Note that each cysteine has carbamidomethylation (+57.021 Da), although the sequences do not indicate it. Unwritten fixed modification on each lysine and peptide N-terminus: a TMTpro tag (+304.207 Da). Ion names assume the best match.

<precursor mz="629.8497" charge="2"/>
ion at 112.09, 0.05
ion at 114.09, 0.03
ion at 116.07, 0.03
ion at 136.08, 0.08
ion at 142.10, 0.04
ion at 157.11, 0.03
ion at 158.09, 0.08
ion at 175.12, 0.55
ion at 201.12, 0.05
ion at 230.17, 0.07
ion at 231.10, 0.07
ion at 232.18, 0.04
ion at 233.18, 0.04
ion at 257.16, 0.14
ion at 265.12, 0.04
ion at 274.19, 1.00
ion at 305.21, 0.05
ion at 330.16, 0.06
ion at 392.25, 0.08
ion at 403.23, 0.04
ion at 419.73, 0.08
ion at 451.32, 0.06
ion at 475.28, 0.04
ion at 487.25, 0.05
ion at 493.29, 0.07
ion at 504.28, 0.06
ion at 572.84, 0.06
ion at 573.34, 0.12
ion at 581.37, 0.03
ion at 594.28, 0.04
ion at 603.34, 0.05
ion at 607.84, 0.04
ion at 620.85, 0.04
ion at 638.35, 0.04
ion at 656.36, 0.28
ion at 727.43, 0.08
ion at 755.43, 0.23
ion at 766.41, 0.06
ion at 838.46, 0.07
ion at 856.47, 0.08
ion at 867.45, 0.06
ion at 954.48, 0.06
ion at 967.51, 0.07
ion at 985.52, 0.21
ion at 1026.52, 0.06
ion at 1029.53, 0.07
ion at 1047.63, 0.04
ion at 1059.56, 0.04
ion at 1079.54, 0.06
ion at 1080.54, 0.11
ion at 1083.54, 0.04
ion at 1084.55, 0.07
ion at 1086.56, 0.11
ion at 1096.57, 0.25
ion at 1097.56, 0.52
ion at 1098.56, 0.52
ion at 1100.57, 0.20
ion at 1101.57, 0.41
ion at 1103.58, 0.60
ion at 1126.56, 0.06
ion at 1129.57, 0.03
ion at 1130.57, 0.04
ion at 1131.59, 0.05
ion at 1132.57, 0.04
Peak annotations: 112.09 (R-NH3 immonium), 136.08 (Y immonium), 157.11 (y1-H2O), 158.09 (y1-NH3), 175.12 (y1), 201.12 (internal-VT), 231.10 (internal-TE), 257.16 (y2-NH3), 265.12 (internal-TY), 274.19 (y2), 305.21 (tag ion), 330.16 (internal-VTE), 392.25 (b1), 403.23 (y3), 475.28 (b2-H2O), 487.25 (y4-NH3), 493.29 (b2), 504.28 (y4), 603.34 (y5), 620.85 (prec-H2O^2+), 638.35 (b3-H2O), 656.36 (b3), 727.43 (a4), 755.43 (b4), 766.41 (y6), 838.46 (b5-H2O), 856.47 (b5), 867.45 (y7), 967.51 (b6-H2O), 985.52 (b6)
Top hit: STYVTEVR
Chance of being right: 99%
Modifications: only the fixed ones
Error: -3.3 ppm
Explained intensity: 48%
Backbone bonds with an ion: 7 of 7
Protein match: Kinectin (KTN1, Q86UP2)
Protein positions: 1221-1228
Order not shown by the fragments: none

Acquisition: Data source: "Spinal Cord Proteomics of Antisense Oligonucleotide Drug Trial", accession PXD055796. The sample under study is from Homo sapiens. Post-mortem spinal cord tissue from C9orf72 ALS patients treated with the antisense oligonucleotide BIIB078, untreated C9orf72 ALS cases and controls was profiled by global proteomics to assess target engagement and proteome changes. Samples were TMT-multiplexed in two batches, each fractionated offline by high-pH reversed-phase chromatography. Sample conditions: run type: fraction series; material: spinal cord tissue; extract: high-pH reversed-phase peptide fraction; fraction: 60. The proteins had been digested by trypsin. The measurements used Orbitrap Astral as the mass spectrometer and HCD for fragmentation.